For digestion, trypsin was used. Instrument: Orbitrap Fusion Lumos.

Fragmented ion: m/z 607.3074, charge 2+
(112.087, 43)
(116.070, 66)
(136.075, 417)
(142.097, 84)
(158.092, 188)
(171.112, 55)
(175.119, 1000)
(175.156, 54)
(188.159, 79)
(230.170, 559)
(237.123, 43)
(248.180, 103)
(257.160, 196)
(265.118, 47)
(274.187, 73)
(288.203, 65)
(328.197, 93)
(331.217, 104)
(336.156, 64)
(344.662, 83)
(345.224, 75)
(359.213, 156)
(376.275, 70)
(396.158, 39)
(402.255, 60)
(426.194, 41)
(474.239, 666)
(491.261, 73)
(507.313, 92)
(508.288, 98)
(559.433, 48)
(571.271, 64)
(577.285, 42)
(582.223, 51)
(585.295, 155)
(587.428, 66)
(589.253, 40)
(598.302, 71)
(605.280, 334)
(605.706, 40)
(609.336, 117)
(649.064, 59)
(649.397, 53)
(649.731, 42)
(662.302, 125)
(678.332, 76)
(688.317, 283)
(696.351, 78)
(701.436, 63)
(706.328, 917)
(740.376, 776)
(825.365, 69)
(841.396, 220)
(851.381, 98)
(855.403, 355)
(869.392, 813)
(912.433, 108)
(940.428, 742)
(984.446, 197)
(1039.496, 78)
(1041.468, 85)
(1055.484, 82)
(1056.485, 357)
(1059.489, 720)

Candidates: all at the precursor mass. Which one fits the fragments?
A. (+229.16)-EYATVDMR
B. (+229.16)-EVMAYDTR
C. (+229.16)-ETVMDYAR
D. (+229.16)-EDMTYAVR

Which one? D, (+229.16)-EDMTYAVR. Matched fragment ions of the b and y series: 4 for A, 4 for B, 4 for C and 14 for D.

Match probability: 0.99
Interpreted peaks:
112.087 imm R-NH3
136.075 imm Y
158.092 y1-NH3
171.112 internal AV
175.119 y1
230.170 whole tag
237.123 internal TY-CO
257.160 y2-NH3
265.118 internal TY
274.187 y2
328.197 y3-NH3
331.217 a1
336.156 internal TYA
345.224 y3
359.213 b1
396.158 internal MTY
474.239 b2
491.261 y4-NH3
508.288 y4
577.285 a3
598.302 precursor-H2O++
605.280 b3
609.336 y5
678.332 a4
688.317 b4-H2O
706.328 b4
740.376 y6
841.396 a5
851.381 b5-H2O
855.403 y7
869.392 b5
912.433 a6
940.428 b6
1039.496 b7